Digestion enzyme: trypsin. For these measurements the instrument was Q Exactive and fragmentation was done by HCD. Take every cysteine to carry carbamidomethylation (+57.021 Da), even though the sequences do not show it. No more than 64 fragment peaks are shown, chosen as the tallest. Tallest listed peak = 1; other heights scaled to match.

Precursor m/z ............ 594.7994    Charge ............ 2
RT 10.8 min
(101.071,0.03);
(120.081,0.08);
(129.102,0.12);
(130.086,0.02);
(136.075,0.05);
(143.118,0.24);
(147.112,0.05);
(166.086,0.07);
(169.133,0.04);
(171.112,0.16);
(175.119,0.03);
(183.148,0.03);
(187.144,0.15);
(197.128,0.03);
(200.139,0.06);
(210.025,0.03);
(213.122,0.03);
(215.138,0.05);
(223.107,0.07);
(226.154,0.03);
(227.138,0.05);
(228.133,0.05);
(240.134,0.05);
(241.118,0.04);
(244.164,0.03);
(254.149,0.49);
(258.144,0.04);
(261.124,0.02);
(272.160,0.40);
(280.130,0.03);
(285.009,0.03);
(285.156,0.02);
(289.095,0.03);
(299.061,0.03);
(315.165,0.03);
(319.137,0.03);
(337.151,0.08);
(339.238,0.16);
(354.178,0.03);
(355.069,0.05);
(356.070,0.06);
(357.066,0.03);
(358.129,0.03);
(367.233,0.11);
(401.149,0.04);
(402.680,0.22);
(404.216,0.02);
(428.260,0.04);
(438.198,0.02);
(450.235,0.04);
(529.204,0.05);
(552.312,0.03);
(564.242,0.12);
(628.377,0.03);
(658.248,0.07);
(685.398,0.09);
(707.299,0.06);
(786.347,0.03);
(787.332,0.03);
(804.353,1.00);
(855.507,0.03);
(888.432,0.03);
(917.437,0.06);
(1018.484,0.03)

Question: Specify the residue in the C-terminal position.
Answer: Lysine, K.

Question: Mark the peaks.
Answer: 804.353 is y6, 254.149 is b3-H2O, 272.160 is b3, 143.118 is a2, 402.680 is y6²⁺, 171.112 is b2, 187.144 is int LT-CO, 564.242 is y4, 129.102 is y1-H2O, 367.233 is b4-H2O, 658.248 is int PE(me)CQE, 223.107 is int PE(me)-H2O, 707.299 is y5, 917.437 is y7, 529.204 is int PE(me)CQ, 215.138 is int LT, 147.112 is y1, 258.144 is y2-H2O, 401.149 is int PE(me)C, 241.118 is int PE(me), 1018.484 is y8, 197.128 is int LT-H2O, 787.332 is y6-NH3, 101.071 is imm(Q), 244.164 is a3, 213.122 is int PE(me)-CO, 289.095 is int CQ, 786.347 is y6-H2O, 130.086 is y1-NH3, 404.216 is y3

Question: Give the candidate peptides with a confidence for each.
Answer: GLTIPE(me)CQEK (prob. 0.90)

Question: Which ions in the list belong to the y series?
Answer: y1, y3, y4, y5, y6, y7 and y8.

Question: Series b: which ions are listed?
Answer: b2 and b3.

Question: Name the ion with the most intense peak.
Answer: m/z 804.353, ion y6, the last 6 residues (PECQEK), charge 1+.